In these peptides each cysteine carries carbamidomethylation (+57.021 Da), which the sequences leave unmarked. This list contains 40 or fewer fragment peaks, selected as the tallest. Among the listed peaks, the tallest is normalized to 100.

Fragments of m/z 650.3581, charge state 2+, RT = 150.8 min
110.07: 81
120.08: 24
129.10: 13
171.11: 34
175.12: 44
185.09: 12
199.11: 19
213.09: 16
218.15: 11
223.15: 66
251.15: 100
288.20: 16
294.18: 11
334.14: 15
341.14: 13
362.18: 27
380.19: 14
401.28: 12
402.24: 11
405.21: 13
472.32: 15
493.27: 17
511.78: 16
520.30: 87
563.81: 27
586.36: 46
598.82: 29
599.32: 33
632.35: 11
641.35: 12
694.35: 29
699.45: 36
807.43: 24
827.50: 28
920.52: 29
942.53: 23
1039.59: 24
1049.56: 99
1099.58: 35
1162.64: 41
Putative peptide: HLELIYEINR (almost certain, 99%)
Modifications: none; Elemental formula: C59H94N16O17; Precursor error: +2.6 ppm; Bond coverage: 7 of 9; Precursor neutral mass: 1298.702 Da; Order not fixed by the main ion series: Y6-E7, I8-N9
Explained peaks:
m/z 175.12: y1
m/z 402.24: y3
m/z 694.35: y5
m/z 807.43: y6
m/z 920.52: y7
m/z 1049.56: y8
m/z 1162.64: y9
m/z 251.15: b2
m/z 380.19: b3
m/z 493.27: b4
m/z 362.18: b3-H2O
m/z 223.15: a2
m/z 641.35: p-H2O^2+
m/z 110.07: immonium H

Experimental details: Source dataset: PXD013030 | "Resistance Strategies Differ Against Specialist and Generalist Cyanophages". Conditions of this sample: organism: Synechococcus; treatment: cyanophage infection. Proteolysis was carried out with trypsin. Precursors were fragmented using HCD; instrument: Q Exactive.